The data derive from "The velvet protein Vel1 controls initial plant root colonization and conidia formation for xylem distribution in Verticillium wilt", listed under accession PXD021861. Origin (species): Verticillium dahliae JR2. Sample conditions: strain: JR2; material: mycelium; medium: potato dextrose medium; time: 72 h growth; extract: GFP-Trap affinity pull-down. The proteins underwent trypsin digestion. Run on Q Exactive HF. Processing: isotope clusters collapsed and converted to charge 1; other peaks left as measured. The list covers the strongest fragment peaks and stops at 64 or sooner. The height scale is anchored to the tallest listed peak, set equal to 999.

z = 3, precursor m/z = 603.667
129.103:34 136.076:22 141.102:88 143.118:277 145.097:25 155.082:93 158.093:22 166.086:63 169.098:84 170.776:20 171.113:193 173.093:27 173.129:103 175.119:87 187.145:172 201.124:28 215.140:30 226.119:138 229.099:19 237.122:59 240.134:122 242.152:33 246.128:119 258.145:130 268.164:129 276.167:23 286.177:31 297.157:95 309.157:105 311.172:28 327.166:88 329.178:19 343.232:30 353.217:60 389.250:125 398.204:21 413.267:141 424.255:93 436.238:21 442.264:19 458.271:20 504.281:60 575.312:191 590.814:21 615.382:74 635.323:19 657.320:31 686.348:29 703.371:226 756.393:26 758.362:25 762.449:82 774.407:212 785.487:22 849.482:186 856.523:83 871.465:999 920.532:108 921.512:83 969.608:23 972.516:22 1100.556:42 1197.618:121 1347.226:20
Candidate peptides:
* AVSIGLAPGATPAQADLTR - 0.99
Molecular formula: C78H133N23O26
Calculated mass: 1807.9792 Da
Matched intensity: 72%
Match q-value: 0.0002
Observed mass: 1807.979 Da
Order taken from the database: A1-V2, I4-A7, G9-A10
Peak identities:
129.103 34 ?
136.076 22 ?
141.102 88 int(AP-28)
143.118 277 a2
145.097 25 int(AT-28)
155.082 93 int(PG)
158.093 22 y1-17
166.086 63 ?
169.098 84 int(AP)
170.776 20 ?
171.113 193 b2
173.093 27 int(AT)
173.129 103 int(SI-28)
175.119 87 y1
187.145 172 int(LT-28)
201.124 28 int(SI)
215.140 30 int(LT)
226.119 138 int(APG)
229.099 19 ?
237.122 59 ?
240.134 122 b3-18
242.152 33 int(GLA)
246.128 119 ?
258.145 130 b3
268.164 129 ?
276.167 23 y2
286.177 31 ?
297.157 95 int(PAQ)
309.157 105 ?
311.172 28 ?
327.166 88 int(PGAT)
329.178 19 ?
343.232 30 ?
353.217 60 b4-18
389.250 125 y3
398.204 21 int(TPAQ)
413.267 141 ?
424.255 93 ?
436.238 21 y8(2+)
442.264 19 ?
458.271 20 ?
504.281 60 y4
575.312 191 y5
590.814 21 ?
615.382 74 ?
635.323 19 ?
657.320 31 ?
686.348 29 y6-17
703.371 226 y6
756.393 26 y7-18
758.362 25 ?
762.449 82 ?
774.407 212 y7
785.487 22 ?
849.482 186 ?
856.523 83 ?
871.465 999 y8
920.532 108 b11-18
921.512 83 ?
969.608 23 ?
972.516 22 y9
1100.556 42 y11
1197.618 121 y12
1347.226 20 ?